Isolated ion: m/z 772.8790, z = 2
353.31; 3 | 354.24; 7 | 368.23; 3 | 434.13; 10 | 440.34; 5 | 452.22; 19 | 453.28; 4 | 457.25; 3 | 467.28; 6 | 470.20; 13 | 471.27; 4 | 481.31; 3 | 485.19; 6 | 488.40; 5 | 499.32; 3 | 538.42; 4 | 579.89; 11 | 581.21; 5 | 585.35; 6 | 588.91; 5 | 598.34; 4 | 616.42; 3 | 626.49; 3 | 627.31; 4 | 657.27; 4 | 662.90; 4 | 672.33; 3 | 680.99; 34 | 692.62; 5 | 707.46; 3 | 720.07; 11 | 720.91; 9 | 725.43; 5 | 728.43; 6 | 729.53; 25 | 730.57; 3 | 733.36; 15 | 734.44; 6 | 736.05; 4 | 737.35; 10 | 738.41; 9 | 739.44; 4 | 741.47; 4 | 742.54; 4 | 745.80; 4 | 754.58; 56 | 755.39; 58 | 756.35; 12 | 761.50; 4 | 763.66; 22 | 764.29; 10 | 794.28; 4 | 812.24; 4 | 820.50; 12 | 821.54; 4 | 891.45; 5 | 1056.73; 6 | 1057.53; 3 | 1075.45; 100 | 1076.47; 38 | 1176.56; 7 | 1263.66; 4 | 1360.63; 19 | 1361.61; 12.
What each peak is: y7 (733.36); y8 (820.50); y11 (1075.45); y11(2+) (538.42); y12 (1176.56); y12(2+) (588.91); y13 (1263.66); y14 (1360.63); y14(2+) (680.99); y15(2+) (729.53); b5 (470.20); b8 (725.43); b9 (812.24); y12-H2O(2+) (579.89); b5-H2O (452.22); b8-H2O (707.46); b9-H2O (794.28); precursor-H2O(2+) (763.66); b5-H2O isotope (453.28); b5 isotope (471.27); y7 isotope (734.44); y8 isotope (821.54); y11 isotope (1076.47); y14 isotope (1361.61)
Best match: SPPSTPSASPSSSSLR, confident, 99%
Chemical formula: C63H105N19O26 | Error: -2.8 ppm | Bond coverage: 7 of 15 | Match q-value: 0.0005 | Precursor neutral mass: 1543.743 Da | Residues whose order the peaks leave open: P6-A8, P10-R16

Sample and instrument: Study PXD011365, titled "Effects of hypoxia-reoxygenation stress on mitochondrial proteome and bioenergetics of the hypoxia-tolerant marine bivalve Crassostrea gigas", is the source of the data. The sample under study is from Magallana gigas. Experimental condition: material: gill mitochondria; extract: phosphoprotein-enriched mitochondrial proteins. Digestion: trypsin. Fragment masses are of low resolution, good to about 0.5 m/z.